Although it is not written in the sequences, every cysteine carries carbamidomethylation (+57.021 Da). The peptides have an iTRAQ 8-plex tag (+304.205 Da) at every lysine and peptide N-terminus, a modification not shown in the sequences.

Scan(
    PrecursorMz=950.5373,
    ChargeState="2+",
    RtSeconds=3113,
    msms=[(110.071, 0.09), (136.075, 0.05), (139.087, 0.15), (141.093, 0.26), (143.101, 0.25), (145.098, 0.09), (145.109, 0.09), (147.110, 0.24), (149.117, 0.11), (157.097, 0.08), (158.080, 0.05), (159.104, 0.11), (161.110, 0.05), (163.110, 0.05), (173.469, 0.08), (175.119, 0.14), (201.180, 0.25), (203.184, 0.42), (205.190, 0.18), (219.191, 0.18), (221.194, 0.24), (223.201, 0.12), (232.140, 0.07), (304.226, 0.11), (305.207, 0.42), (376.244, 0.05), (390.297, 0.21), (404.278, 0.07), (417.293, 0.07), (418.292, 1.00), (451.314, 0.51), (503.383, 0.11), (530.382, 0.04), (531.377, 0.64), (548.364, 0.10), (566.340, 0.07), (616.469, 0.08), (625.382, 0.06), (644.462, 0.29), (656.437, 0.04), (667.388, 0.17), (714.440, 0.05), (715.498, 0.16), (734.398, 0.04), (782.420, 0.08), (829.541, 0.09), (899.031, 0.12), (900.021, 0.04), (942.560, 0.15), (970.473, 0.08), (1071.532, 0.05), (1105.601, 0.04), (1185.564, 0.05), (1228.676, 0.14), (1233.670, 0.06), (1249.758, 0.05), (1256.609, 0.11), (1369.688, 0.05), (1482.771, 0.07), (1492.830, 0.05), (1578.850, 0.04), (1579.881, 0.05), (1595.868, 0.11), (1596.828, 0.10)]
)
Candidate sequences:
- ILIANTGMDTDK - 99%
Backbone bonds with an ion: 10 of 11 | Order taken from the database: G7-M8
Interpreted peaks: 451.314 (y_1), 566.340 (y_2), 667.388 (y_3), 782.420 (y_4), 970.473 (y_6), 1071.532 (y_7), 1185.564 (y_8), 1256.609 (y_9), 1369.688 (y_10), 1482.771 (y_11), 418.292 (b_1), 531.377 (b_2), 644.462 (b_3), 715.498 (b_4), 829.541 (b_5), 1233.670 (b_9), 390.297 (a_1), 503.383 (a_2), 616.469 (a_3)

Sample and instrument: The sample analysed here came from Sus scrofa domesticus. Experimental condition: run type: fraction series; strain: Duroc x Landrace x Large White crossbred; material: longissimus dorsi skeletal muscle; multiplexed diets: control (1.31% lysine), lysine deficiency (0.83% lysine), lysine rescue, pooled reference; fraction: 14. The peptides result from digestion with trypsin. MS instrument: Orbitrap Fusion | fragmentation: HCD.